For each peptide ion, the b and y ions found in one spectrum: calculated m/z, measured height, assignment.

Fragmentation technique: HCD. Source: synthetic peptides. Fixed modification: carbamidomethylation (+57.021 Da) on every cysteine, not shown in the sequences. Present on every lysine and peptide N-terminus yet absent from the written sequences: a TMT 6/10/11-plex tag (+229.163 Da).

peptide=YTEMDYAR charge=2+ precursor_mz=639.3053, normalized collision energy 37
    mz:175.119 intensity:539 label:y1
    mz:246.156 intensity:50 label:y2
    mz:393.234 intensity:160 label:b1
    mz:409.219 intensity:829 label:y3
    mz:494.281 intensity:80 label:b2
    mz:524.246 intensity:40 label:y4
    mz:623.324 intensity:270 label:b3
    mz:655.287 intensity:140 label:y5
    mz:754.364 intensity:110 label:b4
    mz:784.329 intensity:50 label:y6
    mz:869.391 intensity:999 label:b5
    mz:885.377 intensity:190 label:y7
    mz:1032.455 intensity:150 label:b6
    mz:1103.492 intensity:130 label:b7

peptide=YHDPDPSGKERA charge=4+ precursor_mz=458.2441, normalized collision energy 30
    mz:265.650 intensity:150 label:b2(2+)
    mz:323.163 intensity:330 label:b3(2+)
    mz:325.192 intensity:50 label:y7(3+)
    mz:371.690 intensity:20 label:b4(2+)
    mz:393.234 intensity:50 label:b1
    mz:395.243 intensity:20 label:y5(2+)
    mz:395.886 intensity:90 label:y9(3+)
    mz:429.203 intensity:190 label:b5(2+)
    mz:438.759 intensity:50 label:y6(2+)
    mz:487.285 intensity:999 label:y7(2+)
    mz:530.292 intensity:70 label:b2
    mz:544.799 intensity:60 label:y8(2+)
    mz:593.325 intensity:270 label:y9(2+)
    mz:645.319 intensity:150 label:b3
    mz:650.838 intensity:20 label:y10(2+)
    mz:857.399 intensity:20 label:b5

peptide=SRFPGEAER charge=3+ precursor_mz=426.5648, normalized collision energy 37
    mz:175.119 intensity:619 label:y1
    mz:237.155 intensity:430 label:b2(2+)
    mz:304.162 intensity:40 label:y2
    mz:310.690 intensity:30 label:b3(2+)
    mz:317.202 intensity:90 label:b1
    mz:329.661 intensity:170 label:y6(2+)
    mz:375.199 intensity:350 label:y3
    mz:387.727 intensity:70 label:b5(2+)
    mz:403.196 intensity:20 label:y7(2+)
    mz:452.248 intensity:509 label:b6(2+)
    mz:473.303 intensity:30 label:b2
    mz:481.246 intensity:30 label:y8(2+)
    mz:487.766 intensity:170 label:b7(2+)
    mz:504.241 intensity:190 label:y4
    mz:552.288 intensity:190 label:b8(2+)
    mz:561.263 intensity:999 label:y5
    mz:658.315 intensity:839 label:y6
    mz:805.384 intensity:170 label:y7
    mz:903.489 intensity:60 label:b6
    mz:974.526 intensity:10 label:b7

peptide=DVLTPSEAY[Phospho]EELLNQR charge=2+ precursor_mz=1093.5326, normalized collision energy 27
    mz:175.119 intensity:110 label:y1
    mz:303.178 intensity:80 label:y2
    mz:345.197 intensity:350 label:b1
    mz:417.220 intensity:130 label:y3
    mz:444.266 intensity:350 label:b2
    mz:530.305 intensity:90 label:y4
    mz:557.350 intensity:629 label:b3
    mz:643.389 intensity:140 label:y5
    mz:658.397 intensity:999 label:b4
    mz:764.838 intensity:20 label:y12(2+)
    mz:772.431 intensity:50 label:y6
    mz:842.482 intensity:30 label:b6
    mz:901.474 intensity:20 label:y7
    mz:971.525 intensity:80 label:b7
    mz:1042.562 intensity:40 label:b8
    mz:1144.503 intensity:30 label:y8
    mz:1215.541 intensity:80 label:y9
    mz:1344.583 intensity:20 label:y10
    mz:1414.634 intensity:20 label:b10
    mz:1431.615 intensity:60 label:y11
    mz:1528.668 intensity:420 label:y12
    mz:1543.677 intensity:50 label:b11
    mz:1629.716 intensity:140 label:y13
    mz:1742.800 intensity:40 label:y14
    mz:1769.845 intensity:30 label:b13
    mz:1841.868 intensity:40 label:y15

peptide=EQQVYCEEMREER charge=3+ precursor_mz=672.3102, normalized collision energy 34
    mz:175.119 intensity:729 label:y1
    mz:304.162 intensity:999 label:y2
    mz:359.213 intensity:210 label:b1
    mz:360.677 intensity:589 label:y5(2+)
    mz:425.198 intensity:280 label:y6(2+)
    mz:433.204 intensity:90 label:y3
    mz:487.271 intensity:290 label:b2
    mz:489.719 intensity:30 label:y7(2+)
    mz:569.734 intensity:40 label:y8(2+)
    mz:615.330 intensity:809 label:b3
    mz:714.398 intensity:659 label:b4
    mz:764.830 intensity:40 label:y11(2+)
    mz:791.863 intensity:220 label:b10(2+)
    mz:828.859 intensity:250 label:y12(2+)
    mz:856.385 intensity:529 label:b11(2+)
    mz:877.462 intensity:270 label:b5
    mz:920.906 intensity:420 label:b12(2+)
    mz:1037.492 intensity:50 label:b6
    mz:1166.535 intensity:90 label:b7
    mz:1295.578 intensity:120 label:b8